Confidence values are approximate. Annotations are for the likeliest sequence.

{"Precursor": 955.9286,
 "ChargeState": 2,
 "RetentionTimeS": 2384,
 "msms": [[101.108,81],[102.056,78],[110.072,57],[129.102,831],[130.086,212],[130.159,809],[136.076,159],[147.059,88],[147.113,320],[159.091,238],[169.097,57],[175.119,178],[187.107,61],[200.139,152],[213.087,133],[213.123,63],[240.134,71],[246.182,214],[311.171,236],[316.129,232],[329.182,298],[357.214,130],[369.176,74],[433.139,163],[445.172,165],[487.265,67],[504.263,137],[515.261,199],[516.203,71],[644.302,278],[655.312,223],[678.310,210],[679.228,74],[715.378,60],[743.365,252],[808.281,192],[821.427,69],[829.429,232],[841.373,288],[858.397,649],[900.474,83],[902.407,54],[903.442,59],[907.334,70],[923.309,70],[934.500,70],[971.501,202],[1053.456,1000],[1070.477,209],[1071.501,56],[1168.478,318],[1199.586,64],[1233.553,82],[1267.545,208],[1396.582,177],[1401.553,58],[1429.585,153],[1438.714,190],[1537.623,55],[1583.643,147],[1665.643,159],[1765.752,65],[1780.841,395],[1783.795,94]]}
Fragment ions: {"y1 +K": 147.11, "y2 +V": 246.18, "y4 +EE": 504.26, "y5 +C[+71.0371]": 678.31, "y6 +Y": 841.37, "y8 +PD": 1053.46, "y9 +D": 1168.48, "y10 +V": 1267.55, "y11 +E": 1396.58, "b2 +KA": 200.14, "b3 +E": 329.18, "b4 +W": 515.26, "b5 +E": 644.30, "b6 +V": 743.37, "b7 +D": 858.40, "b9 +PD": 1070.48, "b10 +Y": 1233.55, "b13 +C[+71.0371]EE": 1665.64, "y1-H2O": 129.10, "y1-NH3": 130.09, "y3-H2O": 357.21, "b3-H2O": 311.17, "a1": 101.11, "a4": 487.27, "a6": 715.38, "internal-DP": 213.09, "internal-EW": 316.13, "internal-C[+71.0371]EE": 433.14, "internal-EWE": 445.17, "internal-PDYC[+71.0371]EE": 808.28, "imm. E": 102.06, "imm. Y": 136.08, "imm. W": 159.09}
Suggested sequence: KAEWEVDPDYC[+71.0371]EEVK - good
Mods: propionamide on C11
Theoretical neutral mass: 1909.8404 Da
Precursor mass error: +1.2 ppm
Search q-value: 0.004
Source protein: Extracellular serine/threonine protein kinase FAM20C (FAM20C, Q8IXL6)
Protein positions: 416-430
Organism: Homo sapiens

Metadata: Species sampled: Homo sapiens. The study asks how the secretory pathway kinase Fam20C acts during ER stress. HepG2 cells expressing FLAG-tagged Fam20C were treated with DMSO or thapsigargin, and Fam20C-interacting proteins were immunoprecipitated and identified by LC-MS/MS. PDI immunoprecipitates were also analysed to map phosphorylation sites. The sample: strain: HepG2; material: cells; genotype: FLAG-tagged Fam20C overexpression; extract: anti-FLAG immunoprecipitation, in-gel digest. The digesting enzyme was trypsin. The peptide ions were fragmented by HCD; the mass spectrometer was Q Exactive.